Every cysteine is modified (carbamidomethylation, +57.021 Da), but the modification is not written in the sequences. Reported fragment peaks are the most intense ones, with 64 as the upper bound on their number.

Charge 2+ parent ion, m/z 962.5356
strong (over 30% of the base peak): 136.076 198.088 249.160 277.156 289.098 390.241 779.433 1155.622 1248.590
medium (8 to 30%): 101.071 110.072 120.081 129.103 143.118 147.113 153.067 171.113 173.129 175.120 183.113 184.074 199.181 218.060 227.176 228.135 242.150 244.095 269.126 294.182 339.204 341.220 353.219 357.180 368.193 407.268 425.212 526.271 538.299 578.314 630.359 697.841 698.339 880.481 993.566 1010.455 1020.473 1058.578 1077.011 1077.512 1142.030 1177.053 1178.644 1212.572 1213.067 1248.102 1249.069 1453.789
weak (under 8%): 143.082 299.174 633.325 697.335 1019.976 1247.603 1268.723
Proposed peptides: {"LYLLNEGQITPSSTLFK": "highly likely, 90%"}
Formula: C89H142N20O27 | Monoisotopic mass: 1923.0353 Da | Error: +11.1 ppm | Intensity explained: 38% | Taxon: Neurospora crassa | Neutral mass: 1923.057 Da
Fragment assignments:
* 101.071 = imm Q
* 120.081 = imm F
* 129.103 = y1-H2O
* 136.076 = imm Y
* 147.113 = y1
* 249.160 = a2
* 277.156 = b2
* 294.182 = y2
* 299.174 = int. GQI
* 341.220 = int. LLN
* 357.180 = int. LNE
* 390.241 = b3
* 407.268 = y3
* 633.325 = int. PSSTLF
* 779.433 = y7
* 880.481 = y8
* 993.566 = y9
* 1178.644 = y11

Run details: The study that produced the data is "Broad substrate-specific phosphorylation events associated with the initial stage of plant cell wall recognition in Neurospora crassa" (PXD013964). The biological source of the sample is Neurospora crassa. Experimental condition: strain: FGSC 2489; genotype: wild type; medium: Vogel's salts, pre-grown on 2% sucrose; treatment: D-xylose; dose: 2 mM; time: 2 minute. The protease here was trypsin. MS/MS acquired on Q Exactive.